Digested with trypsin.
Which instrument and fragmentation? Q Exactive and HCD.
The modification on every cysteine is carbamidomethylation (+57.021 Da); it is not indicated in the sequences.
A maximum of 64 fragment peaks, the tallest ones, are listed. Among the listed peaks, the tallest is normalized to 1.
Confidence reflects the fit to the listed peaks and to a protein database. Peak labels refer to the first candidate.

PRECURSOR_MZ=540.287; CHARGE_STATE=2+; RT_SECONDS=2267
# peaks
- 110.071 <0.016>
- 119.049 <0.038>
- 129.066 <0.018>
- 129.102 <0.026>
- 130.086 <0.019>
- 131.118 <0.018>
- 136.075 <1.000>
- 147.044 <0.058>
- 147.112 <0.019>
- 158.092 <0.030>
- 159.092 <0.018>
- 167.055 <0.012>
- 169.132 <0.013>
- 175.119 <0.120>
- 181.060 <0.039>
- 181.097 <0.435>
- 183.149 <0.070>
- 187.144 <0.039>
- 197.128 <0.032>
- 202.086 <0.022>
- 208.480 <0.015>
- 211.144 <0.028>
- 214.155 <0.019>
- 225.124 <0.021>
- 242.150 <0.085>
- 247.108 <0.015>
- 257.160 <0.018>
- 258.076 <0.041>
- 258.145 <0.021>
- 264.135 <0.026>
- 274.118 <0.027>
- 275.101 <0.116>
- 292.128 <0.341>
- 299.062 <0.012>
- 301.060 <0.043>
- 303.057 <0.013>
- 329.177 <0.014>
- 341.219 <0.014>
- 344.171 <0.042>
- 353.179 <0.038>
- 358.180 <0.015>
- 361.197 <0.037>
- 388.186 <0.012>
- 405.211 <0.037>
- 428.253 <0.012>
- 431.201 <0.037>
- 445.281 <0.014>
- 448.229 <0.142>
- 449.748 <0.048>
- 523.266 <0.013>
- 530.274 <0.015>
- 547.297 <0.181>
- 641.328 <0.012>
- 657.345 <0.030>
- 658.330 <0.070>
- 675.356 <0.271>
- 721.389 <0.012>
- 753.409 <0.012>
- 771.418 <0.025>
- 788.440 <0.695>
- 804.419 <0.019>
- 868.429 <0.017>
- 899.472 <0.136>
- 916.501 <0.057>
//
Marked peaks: 175.119 (y1 +R), 361.197 (y2 +W), 448.229 (y3 +S), 547.297 (y4 +V), 675.356 (y5 +Q), 788.440 (y6 +L), 916.501 (y7 +Q), 292.128 (b2 +YQ), 405.211 (b3 +L), 158.092 (y1-NH3), 344.171 (y2-NH3), 431.201 (y3-NH3), 530.274 (y4-NH3), 657.345 (y5-H2O), 658.330 (y5-NH3), 329.177 (y5-H2O(2+)), 771.418 (y6-NH3), 899.472 (y7-NH3), 449.748 (y7-H2O(2+)), 274.118 (b2-H2O), 275.101 (b2-NH3), 388.186 (b3-NH3), 264.135 (a2), 214.155 (internal QL-CO), 242.150 (internal QL), 341.219 (internal LQV), 136.075 (immonium Y), 159.092 (immonium W)
Suggested sequence: YQLQVSWR
Conf.: very strong
Modified residues: none
Monoisotopic mass: 1078.5560 Da
Intensity explained: 74%
Backbone bonds with an ion: 7 of 7
Observed mass: 1078.559 Da
Order not shown by the fragments: none